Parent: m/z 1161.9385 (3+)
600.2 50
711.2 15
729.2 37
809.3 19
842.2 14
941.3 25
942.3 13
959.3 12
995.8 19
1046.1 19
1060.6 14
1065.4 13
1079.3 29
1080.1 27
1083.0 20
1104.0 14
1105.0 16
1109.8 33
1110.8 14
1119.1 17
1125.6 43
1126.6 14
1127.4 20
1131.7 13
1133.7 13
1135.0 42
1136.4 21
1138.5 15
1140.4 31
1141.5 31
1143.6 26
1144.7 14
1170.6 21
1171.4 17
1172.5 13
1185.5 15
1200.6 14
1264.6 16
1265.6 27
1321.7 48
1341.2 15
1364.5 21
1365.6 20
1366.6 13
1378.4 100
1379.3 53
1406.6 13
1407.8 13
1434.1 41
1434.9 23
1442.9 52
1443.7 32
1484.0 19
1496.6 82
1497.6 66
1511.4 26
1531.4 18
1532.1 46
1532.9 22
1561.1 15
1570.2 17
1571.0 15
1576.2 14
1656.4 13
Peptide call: [Carbamidomethyl]-YIAIASTTVETAEPEKEVEPALELLEPIDQK
Conf.: doubtful
Precursor neutral mass: 3482.794 Da
Annotation:
600.2  y5
729.2  y6
842.2  y7
995.8  b18++
1104.0  y19++
1200.6  b22++
1321.7  b24++
1378.4  b25++
1407.8  b13
1442.9  b26++
1484.0  y27++
1576.2  y29++

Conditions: Protease used: trypsin. MS/MS fragmentation: CID. Low-resolution MS/MS; allow 0.5 m/z on fragment masses.